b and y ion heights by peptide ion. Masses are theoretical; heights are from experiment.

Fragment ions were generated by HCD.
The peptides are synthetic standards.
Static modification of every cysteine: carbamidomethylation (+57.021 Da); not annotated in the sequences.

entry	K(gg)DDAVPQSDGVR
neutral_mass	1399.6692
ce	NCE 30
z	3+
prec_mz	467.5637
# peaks
175.119|7 y1
272.622|2 b4(2+)
322.156|2 b5(2+)
331.167|1 y6(2+)
331.209|28 y3
358.172|12 b2
370.682|10 b6(2+)
379.693|100 y7(2+)
429.227|2 y8(2+)
446.236|10 y4
473.199|8 b3
522.259|2 y10(2+)
533.268|71 y5
544.236|56 b4
643.305|62 b5
661.326|36 y6
740.357|8 b6
758.379|63 y7
868.416|2 b7

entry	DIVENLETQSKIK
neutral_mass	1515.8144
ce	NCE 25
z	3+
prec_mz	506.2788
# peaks
147.113|2 y1
229.118|15 b2
328.187|2 b3
530.803|6 y9(2+)
595.325|20 y10(2+)
644.859|100 y11(2+)
704.430|3 y6
833.473|3 y7
946.557|1 y8
1060.600|2 y9

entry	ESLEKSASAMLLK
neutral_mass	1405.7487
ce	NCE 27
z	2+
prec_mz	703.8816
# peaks
147.113|33 y1
260.197|33 y2
330.166|17 b3
373.281|8 y3
459.209|25 b4
474.781|8 y9(2+)
504.321|8 y4
539.302|8 y10(2+)
595.844|33 y11(2+)
639.360|42 y12(2+)
662.391|8 y6
733.428|25 y7
820.460|100 y8
948.555|42 y9
1034.482|25 b10
1077.597|25 y10
1147.566|25 b11
1260.650|17 b12

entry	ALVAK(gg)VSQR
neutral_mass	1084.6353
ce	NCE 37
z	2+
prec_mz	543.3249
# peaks
175.119|13 y1
185.128|57 b2
284.197|15 b3
303.178|6 y2
355.234|3 b4
366.212|8 y5(2+)
390.210|35 y3
401.730|11 y6(2+)
451.264|4 y7(2+)
489.278|55 y4
597.372|1 b5
731.416|41 y5
802.453|100 y6
901.521|54 y7
1014.605|1 y8

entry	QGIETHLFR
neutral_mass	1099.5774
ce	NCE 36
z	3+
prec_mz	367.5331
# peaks
175.119|50 y1
286.669|58 y4(2+)
322.187|62 y2
337.193|11 y5(2+)
401.714|1 y6(2+)
435.271|100 y3
572.330|29 y4
673.378|15 y5
802.421|15 y6

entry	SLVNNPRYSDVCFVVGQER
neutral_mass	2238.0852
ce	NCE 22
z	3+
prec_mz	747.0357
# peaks
175.119|9 y1
201.123|41 b2
300.192|14 b3
417.727|9 y7(2+)
432.220|9 y3
489.242|86 y4
497.742|18 y8(2+)
528.278|14 b5
573.781|18 b10(2+)
588.310|100 y5
623.315|14 b11(2+)
687.378|59 y6
703.330|32 b12(2+)
776.864|27 b13(2+)
826.398|36 b14(2+)
834.447|50 y7
856.415|50 y14(2+)
875.933|9 b15(2+)
913.436|23 y15(2+)
970.458|86 y16(2+)
994.477|32 y8
1019.992|68 y17(2+)
1146.554|9 b10
1245.622|23 b11
1405.653|9 b12

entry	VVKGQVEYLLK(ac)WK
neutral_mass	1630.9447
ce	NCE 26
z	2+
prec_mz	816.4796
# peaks
147.113|6 y1
199.144|5 b2
327.239|1 b3
333.192|14 y2
384.261|4 b4
503.298|11 y3
512.319|7 b5
611.388|9 b6
616.382|8 y4
717.411|100 y11(2+)
729.466|7 y5
740.430|2 b7
766.945|14 y12(2+)
892.529|8 y6
903.493|2 b8
1016.578|4 b9
1021.572|18 y7
1120.640|15 y8
1129.662|4 b10
1248.699|6 y9
1299.767|7 b11
1305.720|49 y10
1433.815|10 y11

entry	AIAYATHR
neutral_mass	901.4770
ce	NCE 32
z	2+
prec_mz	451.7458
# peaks
175.119|18 y1
185.128|42 b2
242.635|2 y4(2+)
256.166|12 b3
312.178|5 y2
324.167|7 y5(2+)
359.685|8 y6(2+)
413.226|12 y3
416.227|2 y7(2+)
484.263|38 y4
647.326|40 y5
718.363|100 y6
831.447|2 y7

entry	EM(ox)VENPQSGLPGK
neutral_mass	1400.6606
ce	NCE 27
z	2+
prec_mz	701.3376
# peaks
147.113|3 y1
204.134|7 y2
277.085|22 b2
301.187|100 y3
376.154|9 b3
392.222|2 y8(2+)
414.271|4 y4
449.243|2 y9(2+)
471.293|8 y5
505.196|4 b4
558.325|10 y6
563.299|1 y11(2+)
619.239|5 b5
686.383|3 y7
783.436|63 y8
844.351|1 b7
897.479|29 y9
931.383|1 b8
988.404|2 b9
1026.521|23 y10
1101.488|14 b10
1125.590|22 y11

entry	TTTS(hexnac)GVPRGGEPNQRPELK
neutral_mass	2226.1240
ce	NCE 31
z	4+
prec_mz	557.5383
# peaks
147.113|8 y1
203.103|39 b2
260.197|20 y2
486.292|2 y4
491.277|22 y8(2+)
545.297|1 y15(3+)
642.001|19 y16(3+)
675.684|100 y17(3+)
690.871|2 y12(2+)
739.397|31 y13(2+)
788.931|5 y14(2+)
817.442|50 y15(2+)
962.498|10 y16(2+)
981.548|5 y8

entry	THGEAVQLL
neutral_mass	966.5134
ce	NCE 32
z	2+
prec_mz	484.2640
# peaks
132.102|33 y1
239.114|21 b2
245.186|32 y2
296.135|6 b3
298.145|10 b6(2+)
362.175|4 b7(2+)
373.245|1 y3
425.178|15 b4
496.215|71 b5
595.283|100 b6
723.342|81 b7
836.426|12 b8

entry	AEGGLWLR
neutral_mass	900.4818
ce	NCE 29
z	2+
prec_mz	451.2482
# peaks
175.119|6 y1
201.087|26 b2
258.108|1 b3
288.203|6 y2
315.130|1 b4
474.282|18 y3
587.366|4 y4
644.388|8 y5
701.409|100 y6
830.452|7 y7

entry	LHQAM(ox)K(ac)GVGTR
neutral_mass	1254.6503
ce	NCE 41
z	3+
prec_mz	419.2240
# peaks
175.119|60 y1
251.150|100 b2
276.167|8 y2
333.188|96 y3
379.209|67 b3
432.257|47 y4
450.246|31 b4
489.278|91 y5
597.281|10 b5
659.383|17 y6
824.408|1 b7